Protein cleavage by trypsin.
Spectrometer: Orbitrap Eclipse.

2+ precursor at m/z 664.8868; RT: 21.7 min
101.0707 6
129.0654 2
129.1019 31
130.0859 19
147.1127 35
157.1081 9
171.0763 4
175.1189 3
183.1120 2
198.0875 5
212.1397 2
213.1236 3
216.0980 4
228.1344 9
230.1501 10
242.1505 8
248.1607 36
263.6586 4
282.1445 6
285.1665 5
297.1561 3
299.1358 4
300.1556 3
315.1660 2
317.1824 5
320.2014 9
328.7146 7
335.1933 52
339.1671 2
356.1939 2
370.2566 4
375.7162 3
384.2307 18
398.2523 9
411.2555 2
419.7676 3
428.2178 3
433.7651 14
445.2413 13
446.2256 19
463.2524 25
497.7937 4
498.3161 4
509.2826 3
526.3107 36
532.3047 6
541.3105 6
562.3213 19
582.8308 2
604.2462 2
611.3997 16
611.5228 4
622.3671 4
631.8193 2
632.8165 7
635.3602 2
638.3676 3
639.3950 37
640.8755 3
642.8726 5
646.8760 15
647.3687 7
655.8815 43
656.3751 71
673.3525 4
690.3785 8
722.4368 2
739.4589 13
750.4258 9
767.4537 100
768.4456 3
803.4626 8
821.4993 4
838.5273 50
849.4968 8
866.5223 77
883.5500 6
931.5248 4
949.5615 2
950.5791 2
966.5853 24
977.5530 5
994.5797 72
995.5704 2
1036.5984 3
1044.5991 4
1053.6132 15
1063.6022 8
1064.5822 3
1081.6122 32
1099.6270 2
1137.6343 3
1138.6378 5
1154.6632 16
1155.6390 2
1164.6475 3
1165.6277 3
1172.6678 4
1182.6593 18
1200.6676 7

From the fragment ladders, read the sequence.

Precursor (2+) at m/z 664.8868: neutral mass 1327.759 Da.

y ladder as read from the C-terminus, with water plus a proton (19.018) as the base:
y1 147.1127: +128.0949 = K
y2 248.1607: +101.0480 = T
y3 335.1933: +87.0326 = S
y4 463.2524: +128.0591 = Q
y5 562.3213: +99.0689 = V
y6 690.3785: +128.0572 = Q
y7 803.4626: +113.0841 = L/I
y8 931.5248: +128.0622 = Q
y9 1044.5991: +113.0743 = L/I
y10 1172.6678: +128.0687 = Q
Delta mass, final y ion to intact peptide (MH+): 156.10 = R

b series read N-terminus first; origin at a proton (1.007):
b2 285.1665: +284.1592 = a gap consistent with Q + R
b3 398.2523: +113.0858 = L/I
b4 526.3107: +128.0584 = Q
b5 639.3950: +113.0843 = L/I
b6 767.4537: +128.0587 = Q
b7 866.5223: +99.0686 = V
b8 994.5797: +128.0574 = Q
b9 1081.6122: +87.0325 = S
b10 1182.6593: +101.0471 = T
The whole peptide (MH+ - H2O) lies 128.10 above the last b ion, matching K

Match = RQLQLQVQSTK, mass (calc.) = 1327.757 Da. Note that the steps do not separate L from I.

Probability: 99%
Fragment annotation: 147.11 (y1), 248.16 (y2), 335.19 (y3), 463.25 (y4), 562.32 (y5), 690.38 (y6), 803.46 (y7), 931.52 (y8), 1044.60 (y9), 1172.67 (y10), 285.17 (b2), 398.25 (b3), 526.31 (b4), 639.40 (b5), 320.20 (b5++), 767.45 (b6), 384.23 (b6++), 866.52 (b7), 433.77 (b7++), 994.58 (b8), 497.79 (b8++), 1081.61 (b9), 541.31 (b9++), 1182.66 (b10), 129.10 (y1-H2O), 130.09 (y1-NH3), 230.15 (y2-H2O), 317.18 (y3-H2O), 445.24 (y4-H2O), 446.23 (y4-NH3), 673.35 (y6-NH3), 1154.66 (y10-H2O), 1155.64 (y10-NH3), 509.28 (b4-NH3), 622.37 (b5-NH3), 750.43 (b6-NH3), 375.72 (b6-NH3++), 849.50 (b7-NH3), 977.55 (b8-NH3), 1063.60 (b9-H2O), 1064.58 (b9-NH3), 532.30 (b9-H2O++), 1164.65 (b10-H2O), 1165.63 (b10-NH3), 582.83 (b10-H2O++), 370.26 (a3), 498.32 (a4), 611.40 (a5), 739.46 (a6), 838.53 (a7), 966.59 (a8), 1053.61 (a9), 655.88 (parent-H2O++), 656.38 (parent-NH3++), 198.09 (int QS-H2O), 216.10 (int QS), 228.13 (int QV), 242.15 (int QL), 297.16 (int VQS-H2O), 315.17 (int VQS), 356.19 (int QVQ), 101.07 (immonium Q)